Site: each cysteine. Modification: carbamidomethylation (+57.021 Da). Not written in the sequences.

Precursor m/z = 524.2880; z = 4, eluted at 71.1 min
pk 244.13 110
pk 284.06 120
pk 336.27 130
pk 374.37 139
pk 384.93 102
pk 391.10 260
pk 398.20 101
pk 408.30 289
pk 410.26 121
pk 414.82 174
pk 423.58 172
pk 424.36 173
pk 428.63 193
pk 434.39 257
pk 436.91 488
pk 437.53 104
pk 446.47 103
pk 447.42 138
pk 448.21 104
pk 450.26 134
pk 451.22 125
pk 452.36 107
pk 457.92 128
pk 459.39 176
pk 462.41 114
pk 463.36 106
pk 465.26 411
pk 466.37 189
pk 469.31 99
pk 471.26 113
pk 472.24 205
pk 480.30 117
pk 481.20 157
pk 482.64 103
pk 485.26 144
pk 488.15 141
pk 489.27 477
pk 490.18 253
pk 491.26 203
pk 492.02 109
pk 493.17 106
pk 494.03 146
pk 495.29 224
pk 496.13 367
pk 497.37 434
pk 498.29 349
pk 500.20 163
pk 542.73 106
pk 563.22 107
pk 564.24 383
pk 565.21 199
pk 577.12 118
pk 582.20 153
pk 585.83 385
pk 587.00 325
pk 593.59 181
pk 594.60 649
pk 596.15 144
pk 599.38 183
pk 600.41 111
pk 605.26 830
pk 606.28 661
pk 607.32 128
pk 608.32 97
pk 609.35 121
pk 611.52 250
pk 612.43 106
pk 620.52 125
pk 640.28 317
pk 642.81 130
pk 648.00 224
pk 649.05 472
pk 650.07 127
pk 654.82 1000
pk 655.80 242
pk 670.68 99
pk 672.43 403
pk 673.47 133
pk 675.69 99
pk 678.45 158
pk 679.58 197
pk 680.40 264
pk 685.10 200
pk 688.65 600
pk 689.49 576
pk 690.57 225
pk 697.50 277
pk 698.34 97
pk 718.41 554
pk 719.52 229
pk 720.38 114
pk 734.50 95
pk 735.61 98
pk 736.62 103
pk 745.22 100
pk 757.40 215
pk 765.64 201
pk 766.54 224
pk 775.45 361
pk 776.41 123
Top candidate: R[Label:13C(6)]VEDVLGK[Label:2H(4)]GWENHVEGQK[Label:2H(4)]
Chance of being right: 99%
Formula: C84[13C]6H134[2H]8N28O29 | Theoretical neutral mass: 2093.1201 Da | Precursor mass error: +1.3 ppm | Backbone bonds with an ion: 9 of 17 | From protein: Cytoplasmic dynein 1 heavy chain 1 (DYNC1H1, Q14204) | Taxon: Homo sapiens | Precursor neutral mass: 2093.123 Da | Residues the ladder does not order: R1-V5, G9-E11, G16-K18
Fragment annotation: 336.27 is y3 +GQK[Label:2H(4)] | 465.26 is y4 +E | 564.24 is y5 +V | 594.60 is y10^2 | 497.37 is y13^3 +LGK[Label:2H(4)] | 605.26 is b5 | 718.41 is b6 +L | 775.45 is b7 +G | 640.28 is b11^2 | 697.50 is b12^2 +N | 244.13 is b2-H2O | 719.52 is b6 isotope | 776.41 is b7 isotope

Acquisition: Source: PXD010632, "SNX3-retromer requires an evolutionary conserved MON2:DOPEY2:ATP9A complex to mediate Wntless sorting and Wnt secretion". Sample: Homo sapiens. Conditions of this sample: strain: RPE-1; material: cell lysate; extract: GFP nanotrap immunoprecipitation; silac channels: GFP (light), GFP-SNX3 (medium), GFP-SNX12 (heavy). Digested with trypsin. Run on LTQ Orbitrap Velos, fragmented with CID. Expect fragment mass errors of up to 0.5 m/z.